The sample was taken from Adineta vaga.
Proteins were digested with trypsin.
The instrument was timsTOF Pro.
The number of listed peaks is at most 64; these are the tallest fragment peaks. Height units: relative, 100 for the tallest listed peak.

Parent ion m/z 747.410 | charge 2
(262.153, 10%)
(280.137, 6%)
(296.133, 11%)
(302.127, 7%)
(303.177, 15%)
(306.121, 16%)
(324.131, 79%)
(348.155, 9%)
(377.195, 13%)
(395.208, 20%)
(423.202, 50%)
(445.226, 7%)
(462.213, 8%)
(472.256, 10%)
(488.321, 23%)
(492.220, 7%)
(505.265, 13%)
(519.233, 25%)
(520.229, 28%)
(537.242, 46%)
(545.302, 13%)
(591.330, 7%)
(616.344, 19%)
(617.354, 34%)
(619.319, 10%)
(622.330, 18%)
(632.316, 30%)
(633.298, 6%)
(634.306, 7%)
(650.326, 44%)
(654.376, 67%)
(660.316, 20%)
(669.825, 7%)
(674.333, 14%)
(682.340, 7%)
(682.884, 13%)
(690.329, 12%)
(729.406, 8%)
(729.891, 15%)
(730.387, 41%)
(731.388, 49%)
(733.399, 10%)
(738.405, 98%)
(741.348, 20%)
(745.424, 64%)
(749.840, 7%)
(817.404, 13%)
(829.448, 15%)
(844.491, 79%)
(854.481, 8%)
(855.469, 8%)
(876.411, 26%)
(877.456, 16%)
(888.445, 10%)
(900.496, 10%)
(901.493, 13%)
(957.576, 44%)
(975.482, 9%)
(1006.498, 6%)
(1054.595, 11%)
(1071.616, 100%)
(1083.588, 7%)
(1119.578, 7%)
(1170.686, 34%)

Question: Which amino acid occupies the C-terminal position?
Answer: Arginine, symbol R.

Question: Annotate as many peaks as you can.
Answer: 1071.616 -> y9, 738.405 -> precursor-H2O²⁺, 844.491 -> y7, 324.131 -> b3, 654.376 -> y11²⁺, 745.424 -> y6, 423.202 -> b4, 731.388 -> b7-H2O, 537.242 -> b5, 957.576 -> y8, 650.326 -> b6, 1170.686 -> y10, 632.316 -> b6-H2O, 519.233 -> b5-H2O, 488.321 -> y4, 622.330 -> a6, 306.121 -> b3-H2O, 877.456 -> b8, 682.884 -> y12²⁺, 1054.595 -> y9-NH3, 296.133 -> a3, 262.153 -> y2, 1119.578 -> b10, 1006.498 -> b9, 633.298 -> b6-NH3

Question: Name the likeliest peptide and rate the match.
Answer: EGHVNIVQELLSR (confident)

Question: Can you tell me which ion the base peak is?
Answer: The peak at m/z 1071.616 belongs to y9, i.e. the last 9 residues (NIVQELLSR), charge 1+.

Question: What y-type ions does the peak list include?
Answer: y2, y4, y6, y7, y8, y9, y10, y11 and y12.

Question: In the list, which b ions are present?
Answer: b3, b4, b5, b6, b8, b9 and b10.

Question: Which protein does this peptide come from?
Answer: Ankyrin (EDS130_LOCUS17704, A0A814KWN2, Adineta ricciae), residues 56 to 68 (not unique: other genes encoding it, 18).